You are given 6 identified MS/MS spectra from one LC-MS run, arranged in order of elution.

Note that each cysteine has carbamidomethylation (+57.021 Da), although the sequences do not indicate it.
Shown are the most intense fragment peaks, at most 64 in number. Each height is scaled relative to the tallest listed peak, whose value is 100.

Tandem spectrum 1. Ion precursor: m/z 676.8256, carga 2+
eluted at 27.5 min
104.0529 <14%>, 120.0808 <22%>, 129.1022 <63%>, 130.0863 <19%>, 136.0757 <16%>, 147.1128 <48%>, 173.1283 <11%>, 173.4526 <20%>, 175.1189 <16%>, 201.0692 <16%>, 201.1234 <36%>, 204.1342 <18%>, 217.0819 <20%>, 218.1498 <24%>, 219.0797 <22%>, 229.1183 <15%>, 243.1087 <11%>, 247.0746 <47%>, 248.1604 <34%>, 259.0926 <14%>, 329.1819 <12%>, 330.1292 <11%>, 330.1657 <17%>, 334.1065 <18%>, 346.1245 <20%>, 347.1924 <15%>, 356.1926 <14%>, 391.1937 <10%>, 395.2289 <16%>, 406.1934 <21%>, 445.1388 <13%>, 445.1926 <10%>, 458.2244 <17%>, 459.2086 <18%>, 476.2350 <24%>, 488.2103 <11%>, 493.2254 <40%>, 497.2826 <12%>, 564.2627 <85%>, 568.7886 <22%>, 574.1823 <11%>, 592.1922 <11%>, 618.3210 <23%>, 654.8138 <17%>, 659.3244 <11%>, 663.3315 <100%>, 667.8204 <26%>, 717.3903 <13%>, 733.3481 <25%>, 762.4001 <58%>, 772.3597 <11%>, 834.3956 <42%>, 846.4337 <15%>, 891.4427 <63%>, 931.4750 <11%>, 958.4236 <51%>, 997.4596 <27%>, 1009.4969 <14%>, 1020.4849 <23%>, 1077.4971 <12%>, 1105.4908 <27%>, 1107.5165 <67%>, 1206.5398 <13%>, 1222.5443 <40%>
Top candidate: TDRDGNIGEFTK
Probability correct: 0.99
Also possible: none close
Annotated peaks: 120.08 is Imm-F | 129.10 is y1-H2O | 130.09 is y1-NH3 | 147.11 is y1 | 217.08 is b2 | 248.16 is y2 | 395.23 is y3 | 488.21 is b4 | 564.26 is y5-NH3 | 568.79 is y10++ | 667.82 is precursor-H2O++ | 772.36 is b7 | 958.42 is b9 | 1077.50 is a10 | 1105.49 is b10 | 1206.54 is b11
Apparently also in the isolation window: MDSEEVVASSDGK/2 at m/z 677.30, with 204.13 is y2 | 247.07 is b2 | 334.11 is b3 | 406.19 is y4 | 493.23 is y5 | 592.19 is b5 | 663.33 is y7 | 762.40 is y8 | 891.44 is y9 | 1020.48 is y10 | 1107.52 is y11 | 1222.54 is y12

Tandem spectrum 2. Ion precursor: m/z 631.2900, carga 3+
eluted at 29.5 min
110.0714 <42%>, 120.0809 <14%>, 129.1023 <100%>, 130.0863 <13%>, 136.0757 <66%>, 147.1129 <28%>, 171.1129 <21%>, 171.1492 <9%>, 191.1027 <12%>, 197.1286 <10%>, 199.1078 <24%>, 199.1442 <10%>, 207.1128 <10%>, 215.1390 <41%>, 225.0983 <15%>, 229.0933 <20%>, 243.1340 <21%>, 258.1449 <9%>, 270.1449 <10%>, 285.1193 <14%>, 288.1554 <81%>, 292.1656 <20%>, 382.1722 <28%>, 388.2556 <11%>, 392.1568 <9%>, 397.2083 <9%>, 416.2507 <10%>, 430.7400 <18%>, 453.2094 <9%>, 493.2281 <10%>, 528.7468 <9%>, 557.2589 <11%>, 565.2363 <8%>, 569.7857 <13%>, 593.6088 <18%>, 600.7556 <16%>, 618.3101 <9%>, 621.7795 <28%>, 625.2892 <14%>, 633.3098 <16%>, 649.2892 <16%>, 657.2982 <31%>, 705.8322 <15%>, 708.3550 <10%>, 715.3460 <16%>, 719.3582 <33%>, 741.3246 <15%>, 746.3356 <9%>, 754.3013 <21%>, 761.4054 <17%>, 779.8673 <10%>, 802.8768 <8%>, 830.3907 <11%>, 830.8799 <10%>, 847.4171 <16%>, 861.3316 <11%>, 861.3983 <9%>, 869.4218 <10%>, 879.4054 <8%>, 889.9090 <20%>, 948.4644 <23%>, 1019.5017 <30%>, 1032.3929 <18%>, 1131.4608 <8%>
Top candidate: HSEVEGDYDVKEEVEK
Probability correct: 0.90
Also possible: none close
Annotated peaks: 110.07 is Imm-H | 129.10 is y1-H2O | 130.09 is y1-NH3 | 136.08 is Imm-Y | 147.11 is y1 | 225.10 is b2 | 258.14 is y2-H2O | 430.74 is y7++ | 453.21 is b4 | 569.79 is y9++ | 625.29 is precursor-H2O+++ | 633.31 is y5 | 754.30 is b7 | 761.41 is y6 | 1032.39 is b9 | 1131.46 is b10
Apparently also in the isolation window: NNYKVEMPHE/2 at m/z 630.79, with 229.09 is b2 | 285.12 is y2 | 382.17 is y3 | 392.16 is b3 | 741.32 is y6 | 869.42 is y7 | 879.41 is b7

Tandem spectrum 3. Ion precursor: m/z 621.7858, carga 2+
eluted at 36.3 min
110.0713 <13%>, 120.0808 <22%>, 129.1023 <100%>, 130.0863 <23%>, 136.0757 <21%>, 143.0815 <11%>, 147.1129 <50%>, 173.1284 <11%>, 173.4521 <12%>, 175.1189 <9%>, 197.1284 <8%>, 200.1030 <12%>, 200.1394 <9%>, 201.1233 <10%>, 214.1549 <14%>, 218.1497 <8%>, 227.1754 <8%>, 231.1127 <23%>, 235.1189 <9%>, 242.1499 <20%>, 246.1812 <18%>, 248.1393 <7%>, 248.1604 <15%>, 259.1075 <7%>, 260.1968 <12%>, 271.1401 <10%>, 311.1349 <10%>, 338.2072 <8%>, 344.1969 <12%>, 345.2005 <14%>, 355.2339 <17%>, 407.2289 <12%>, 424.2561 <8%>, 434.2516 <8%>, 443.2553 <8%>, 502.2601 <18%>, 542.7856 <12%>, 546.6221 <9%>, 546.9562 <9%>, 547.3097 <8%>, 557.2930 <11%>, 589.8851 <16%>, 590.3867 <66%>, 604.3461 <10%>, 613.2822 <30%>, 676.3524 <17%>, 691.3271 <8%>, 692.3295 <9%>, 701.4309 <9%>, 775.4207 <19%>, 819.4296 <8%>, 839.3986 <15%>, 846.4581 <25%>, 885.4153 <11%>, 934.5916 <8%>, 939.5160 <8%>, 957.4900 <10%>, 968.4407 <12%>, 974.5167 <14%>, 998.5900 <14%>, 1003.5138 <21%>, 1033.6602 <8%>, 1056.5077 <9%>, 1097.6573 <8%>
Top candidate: QFEFENETAK
Probability correct: 0.90
Also possible: none close
Annotated peaks: 120.08 is Imm-F | 129.10 is y1-H2O | 130.09 is y1-NH3 | 147.11 is y1 | 200.14 is y2-H2O | 201.12 is y2-NH3 | 218.15 is y2 | 248.14 is a2 | 259.11 is b2-NH3 | 613.28 is precursor-NH3++ | 691.33 is y6

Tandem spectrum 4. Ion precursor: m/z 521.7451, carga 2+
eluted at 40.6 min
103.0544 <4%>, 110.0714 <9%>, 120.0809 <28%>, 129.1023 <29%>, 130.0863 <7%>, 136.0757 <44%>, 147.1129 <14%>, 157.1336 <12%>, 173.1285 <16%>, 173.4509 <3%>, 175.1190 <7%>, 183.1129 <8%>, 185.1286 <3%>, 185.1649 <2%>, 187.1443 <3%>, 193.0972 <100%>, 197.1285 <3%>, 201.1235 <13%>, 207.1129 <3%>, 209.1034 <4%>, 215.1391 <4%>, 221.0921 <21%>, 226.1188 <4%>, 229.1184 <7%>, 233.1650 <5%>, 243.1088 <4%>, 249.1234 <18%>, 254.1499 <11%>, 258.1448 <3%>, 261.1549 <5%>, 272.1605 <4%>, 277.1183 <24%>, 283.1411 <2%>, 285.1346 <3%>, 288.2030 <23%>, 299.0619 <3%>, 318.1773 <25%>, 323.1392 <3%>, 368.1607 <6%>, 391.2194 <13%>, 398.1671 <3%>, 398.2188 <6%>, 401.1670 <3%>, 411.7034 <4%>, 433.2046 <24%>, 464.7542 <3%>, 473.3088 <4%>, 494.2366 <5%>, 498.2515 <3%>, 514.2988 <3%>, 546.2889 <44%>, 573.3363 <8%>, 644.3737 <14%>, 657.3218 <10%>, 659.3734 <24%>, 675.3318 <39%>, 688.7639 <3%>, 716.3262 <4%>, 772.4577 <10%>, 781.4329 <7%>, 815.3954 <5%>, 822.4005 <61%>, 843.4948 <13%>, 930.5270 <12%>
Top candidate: GYFEIDGNK
Probability correct: 0.99
Also possible: none close
Annotated peaks: 120.08 is Imm-F | 129.10 is y1-H2O | 130.09 is y1-NH3 | 136.08 is Imm-Y | 147.11 is y1 | 193.10 is a2 | 221.09 is b2 | 229.12 is int(ID) | 249.12 is int(FE-CO) | 261.15 is y2 | 277.12 is int(FE) | 318.18 is y3 | 368.16 is b3 | 411.70 is y7++ | 433.20 is y4 | 546.29 is y5 | 657.32 is y6-H2O | 675.33 is y6 | 822.40 is y7
Apparently also in the isolation window: LSALGEGGLVK/2 at m/z 522.31, with 201.12 is b2 | 272.16 is b3 | 473.31 is y5 | 659.37 is y7 | 772.46 is y8 | 843.49 is y9 | 930.53 is y10

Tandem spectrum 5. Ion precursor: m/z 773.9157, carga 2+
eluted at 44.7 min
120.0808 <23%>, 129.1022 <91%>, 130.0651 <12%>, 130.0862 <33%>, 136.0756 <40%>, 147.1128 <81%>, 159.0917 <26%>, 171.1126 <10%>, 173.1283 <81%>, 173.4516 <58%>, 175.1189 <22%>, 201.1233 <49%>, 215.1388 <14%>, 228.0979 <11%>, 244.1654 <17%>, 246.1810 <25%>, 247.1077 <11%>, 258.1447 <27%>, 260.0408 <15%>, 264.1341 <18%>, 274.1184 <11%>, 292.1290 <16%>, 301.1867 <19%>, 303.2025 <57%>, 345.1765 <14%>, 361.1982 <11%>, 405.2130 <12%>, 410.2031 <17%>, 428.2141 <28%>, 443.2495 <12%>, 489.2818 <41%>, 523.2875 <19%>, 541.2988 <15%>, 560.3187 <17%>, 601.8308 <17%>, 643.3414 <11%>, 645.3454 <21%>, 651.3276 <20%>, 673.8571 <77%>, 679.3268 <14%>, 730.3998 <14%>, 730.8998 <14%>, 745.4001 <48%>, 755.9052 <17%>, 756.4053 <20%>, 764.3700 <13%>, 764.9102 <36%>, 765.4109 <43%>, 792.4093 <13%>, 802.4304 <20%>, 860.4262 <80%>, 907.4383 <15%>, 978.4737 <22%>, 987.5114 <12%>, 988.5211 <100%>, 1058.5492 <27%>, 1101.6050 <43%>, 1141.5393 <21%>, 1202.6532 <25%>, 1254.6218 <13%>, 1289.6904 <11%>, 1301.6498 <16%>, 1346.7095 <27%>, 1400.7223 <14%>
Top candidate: SLGSTLKDGQAWGVK
Probability correct: 0.99
Also possible: none close
Annotated peaks: 129.10 is y1-H2O | 130.09 is y1-NH3 | 147.11 is y1 | 159.09 is Imm-W | 171.11 is int(LG) | 173.13 is a2 | 201.12 is b2 | 215.14 is int(TL) | 246.18 is y2 | 258.14 is b3 | 303.20 is y3 | 345.18 is b4 | 428.21 is b5-H2O | 489.28 is y4 | 541.30 is b6-H2O | 560.32 is y5 | 601.83 is y11++ | 645.35 is y12++ | 651.33 is b13++ | 673.86 is y13++ | 730.40 is y14++ | 730.90 is y14++ 13C | 745.40 is y7 | 764.91 is precursor-H2O++ | 765.41 is precursor-H2O++ 13C | 802.43 is b8 | 860.43 is y8 | 987.51 is b10 | 988.52 is y9 | 1058.55 is b11 | 1101.61 is y10 | 1202.65 is y11 | 1289.69 is y12 | 1301.65 is b13 | 1346.71 is y13 | 1400.72 is b14

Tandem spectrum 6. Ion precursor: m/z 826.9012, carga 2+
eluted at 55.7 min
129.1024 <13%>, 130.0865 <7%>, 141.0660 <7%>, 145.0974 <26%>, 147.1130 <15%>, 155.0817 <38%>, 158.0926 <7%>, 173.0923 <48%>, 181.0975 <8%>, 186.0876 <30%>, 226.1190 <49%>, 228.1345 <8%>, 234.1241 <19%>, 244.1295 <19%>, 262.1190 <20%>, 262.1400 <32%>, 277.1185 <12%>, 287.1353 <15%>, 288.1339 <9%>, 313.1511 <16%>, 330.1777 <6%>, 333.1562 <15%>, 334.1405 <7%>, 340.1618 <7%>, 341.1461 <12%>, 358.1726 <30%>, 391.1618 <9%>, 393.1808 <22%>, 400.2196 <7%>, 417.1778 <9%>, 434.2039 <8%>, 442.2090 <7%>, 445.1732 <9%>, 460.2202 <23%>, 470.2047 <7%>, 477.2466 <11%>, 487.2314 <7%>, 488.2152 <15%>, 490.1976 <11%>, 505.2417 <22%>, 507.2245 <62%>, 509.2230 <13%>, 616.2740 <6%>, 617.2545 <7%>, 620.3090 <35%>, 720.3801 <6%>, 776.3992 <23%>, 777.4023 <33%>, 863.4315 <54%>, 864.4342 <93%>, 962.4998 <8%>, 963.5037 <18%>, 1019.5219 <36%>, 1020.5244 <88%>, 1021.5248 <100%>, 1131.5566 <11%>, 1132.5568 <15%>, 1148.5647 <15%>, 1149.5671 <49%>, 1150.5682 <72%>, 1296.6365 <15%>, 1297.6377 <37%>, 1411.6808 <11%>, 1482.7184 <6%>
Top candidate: ATANFEGVSGVINMDK
Probability correct: 0.99
Also possible: none close
Annotated peaks: 129.10 is y1-H2O | 130.09 is y1-NH3 | 145.10 is a2 | 147.11 is y1 | 155.08 is b2-H2O | 158.09 is int(AN-CO) | 173.09 is b2 | 186.09 is int(AN) | 226.12 is b3-H2O | 228.13 is int(IN) | 234.12 is int(NF-CO) | 244.13 is b3 | 262.12 is int(NF) | 262.14 is y2 | 277.12 is int(FE) | 287.14 is int(TAN) | 330.18 is a4 | 333.16 is int(ANF) | 334.14 is int(FEG) | 340.16 is b4-H2O | 341.15 is b4-NH3 | 358.17 is b4 | 391.16 is int(NFE) | 393.18 is y3 | 434.20 is int(TANF) | 477.25 is a5 | 487.23 is b5-H2O | 488.22 is b5-NH3 | 490.20 is y4-NH3 | 505.24 is b5 | 507.22 is y4 | 616.27 is b6-H2O | 617.25 is b6-NH3 | 620.31 is y5 | 776.40 is y7 | 863.43 is y8 | 962.50 is y9 | 1019.52 is y10 | 1148.56 is y11

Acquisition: Organisms in this study: Sulfurospirillum multivorans and Sulfurospirillum cavolei NBRC 109482. Recorded for this sample: material: cells; extract: crude extract, short SDS gel cleanup. Digestion was done with trypsin. Mass spectrometer Orbitrap Fusion, fragmentation HCD.